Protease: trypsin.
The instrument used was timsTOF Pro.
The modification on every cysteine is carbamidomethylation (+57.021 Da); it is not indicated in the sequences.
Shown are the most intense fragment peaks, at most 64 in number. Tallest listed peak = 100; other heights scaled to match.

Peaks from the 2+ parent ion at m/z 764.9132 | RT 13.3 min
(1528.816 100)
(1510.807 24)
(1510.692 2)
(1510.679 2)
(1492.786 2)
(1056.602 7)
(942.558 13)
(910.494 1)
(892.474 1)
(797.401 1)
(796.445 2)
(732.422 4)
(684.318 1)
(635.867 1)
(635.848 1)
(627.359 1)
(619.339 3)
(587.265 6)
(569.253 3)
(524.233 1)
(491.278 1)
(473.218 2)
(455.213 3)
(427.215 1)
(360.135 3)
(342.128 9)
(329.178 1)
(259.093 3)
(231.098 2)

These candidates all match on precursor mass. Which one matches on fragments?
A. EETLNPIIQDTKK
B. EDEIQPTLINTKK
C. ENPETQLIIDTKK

Select A (EETLNPIIQDTKK). Count the b and y ions that match: 13 for A, 0 for B and 1 for C.

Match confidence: 0.99
Matched peaks:
231.098 → a2
259.093 → b2
329.178 → int(TLN)
342.128 → b3-H2O
360.135 → b3
455.213 → b4-H2O
473.218 → b4
491.278 → y4
569.253 → b5-H2O
587.265 → b5
619.339 → y5
627.359 → y11-NH3(2+)
635.867 → y11(2+)
684.318 → b6
732.422 → y6
797.401 → b7
892.474 → b8-H2O
910.494 → b8
942.558 → y8
1056.602 → y9
1528.816 → prec